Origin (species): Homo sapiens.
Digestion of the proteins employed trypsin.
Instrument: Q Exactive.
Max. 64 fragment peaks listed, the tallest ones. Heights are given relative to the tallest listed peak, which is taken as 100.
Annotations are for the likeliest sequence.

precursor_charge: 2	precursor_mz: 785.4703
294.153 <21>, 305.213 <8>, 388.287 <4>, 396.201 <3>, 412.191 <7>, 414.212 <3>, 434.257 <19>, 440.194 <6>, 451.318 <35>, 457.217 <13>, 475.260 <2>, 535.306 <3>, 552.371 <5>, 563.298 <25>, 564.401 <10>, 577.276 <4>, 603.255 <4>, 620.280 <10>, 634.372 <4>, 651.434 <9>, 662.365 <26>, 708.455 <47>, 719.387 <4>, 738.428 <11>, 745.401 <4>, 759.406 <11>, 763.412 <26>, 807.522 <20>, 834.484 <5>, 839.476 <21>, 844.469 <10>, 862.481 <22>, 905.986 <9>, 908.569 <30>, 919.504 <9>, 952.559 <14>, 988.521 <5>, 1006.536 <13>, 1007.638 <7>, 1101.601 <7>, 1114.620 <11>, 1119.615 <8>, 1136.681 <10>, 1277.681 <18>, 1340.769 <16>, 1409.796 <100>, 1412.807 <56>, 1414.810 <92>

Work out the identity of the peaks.
  451.32 y1
  564.40 y2
  651.43 y3
  708.46 y4
  807.52 y5
  908.57 y6
  1007.64 y7
  1136.68 y8
  434.26 b1
  563.30 b2
  662.37 b3
  763.41 b4
  862.48 b5
  919.50 b6
  1006.54 b7
  1119.62 b8
  745.40 b4-H2O
  844.47 b5-H2O
  988.52 b7-H2O
  1101.60 b8-H2O
  535.31 a2
  634.37 a3
  834.48 a5
  305.21 intact tag

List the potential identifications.
1. [TMTpro]-EEVTVGSLK[TMTpro]: 0.99

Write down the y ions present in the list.
y1, y2, y3, y4, y5, y6, y7 and y8.

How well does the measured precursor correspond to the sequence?
Error in ppm: -0.7 (calculated m/z 785.4708).

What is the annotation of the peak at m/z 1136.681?
m/z 1136.681 = y8; the last 8 residues (EVTVGSLK), charge 1+.